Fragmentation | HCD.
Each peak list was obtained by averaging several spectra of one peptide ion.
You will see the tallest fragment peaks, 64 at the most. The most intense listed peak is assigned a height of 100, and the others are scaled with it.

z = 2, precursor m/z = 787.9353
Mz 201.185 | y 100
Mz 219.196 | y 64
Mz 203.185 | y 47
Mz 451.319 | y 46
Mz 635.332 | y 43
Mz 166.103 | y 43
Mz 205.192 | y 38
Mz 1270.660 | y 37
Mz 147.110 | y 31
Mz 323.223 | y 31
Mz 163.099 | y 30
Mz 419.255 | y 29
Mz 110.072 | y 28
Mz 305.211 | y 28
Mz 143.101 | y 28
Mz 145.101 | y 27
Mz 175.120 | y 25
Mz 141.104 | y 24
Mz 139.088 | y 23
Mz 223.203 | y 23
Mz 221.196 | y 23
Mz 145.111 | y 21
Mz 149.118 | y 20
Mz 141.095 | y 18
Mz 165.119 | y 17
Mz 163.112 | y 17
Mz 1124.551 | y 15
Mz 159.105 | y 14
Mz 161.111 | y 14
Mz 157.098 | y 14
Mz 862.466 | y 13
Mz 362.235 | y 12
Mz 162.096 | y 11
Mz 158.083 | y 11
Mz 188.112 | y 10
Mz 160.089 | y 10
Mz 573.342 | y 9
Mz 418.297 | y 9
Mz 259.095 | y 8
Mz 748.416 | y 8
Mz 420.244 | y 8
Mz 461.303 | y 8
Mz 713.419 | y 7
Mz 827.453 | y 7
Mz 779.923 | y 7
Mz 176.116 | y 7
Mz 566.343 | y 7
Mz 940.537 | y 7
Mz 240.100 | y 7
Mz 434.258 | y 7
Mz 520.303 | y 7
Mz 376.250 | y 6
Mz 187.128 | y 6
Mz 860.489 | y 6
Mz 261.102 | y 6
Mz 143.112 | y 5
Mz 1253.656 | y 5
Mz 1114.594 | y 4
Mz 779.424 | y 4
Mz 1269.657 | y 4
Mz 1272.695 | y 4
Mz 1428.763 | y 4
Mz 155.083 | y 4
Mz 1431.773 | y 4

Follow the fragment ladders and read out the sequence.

The 2+ precursor at m/z 787.9353 corresponds to a neutral mass of 1573.856 Da.

Start at 19.018 (water plus a proton) and follow the y series from the C-terminus:
y1 451.319: +432.301 = K(+304.21)
y2 566.343: +115.024 = D
y3 713.419: +147.076 = F
y4 827.453: +114.034 = N
y5 940.537: +113.084 = L/I
Last y ion to MH+: 634.33 = a gap (residues unknown)

b series read N-terminus first; origin at a proton (1.007):
b1 419.255: +418.248 = N with the terminal +304.21
b2 520.303: +101.048 = T
b3 635.332: +115.029 = D
b4 748.416: +113.084 = L/I
b5 862.466: +114.050 = N
b7 1124.551: +262.085 = a gap that fits D + F, or M + M (order open)
MH+ - H2O - last b ion: 432.30 = K(+304.21)

The matched peptide reads (itraq8)-NTDINFDK(itraq8) and has a calculated mass of 1573.856 Da. Note that the steps do not separate L from I.

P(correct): 99%
Fragment assignments: 305.211 cleaved tag | 419.255 b(1)+ | 451.319 y(1)+ | 520.303 b(2)+ | 566.343 y(2)+ | 635.332 b(3)+ | 713.419 y(3)+ | 748.416 b(4)+ | 779.424 prec-NH3++ | 827.453 y(4)+ | 862.466 b(5)+ | 940.537 y(5)+ | 1124.551 b(7)+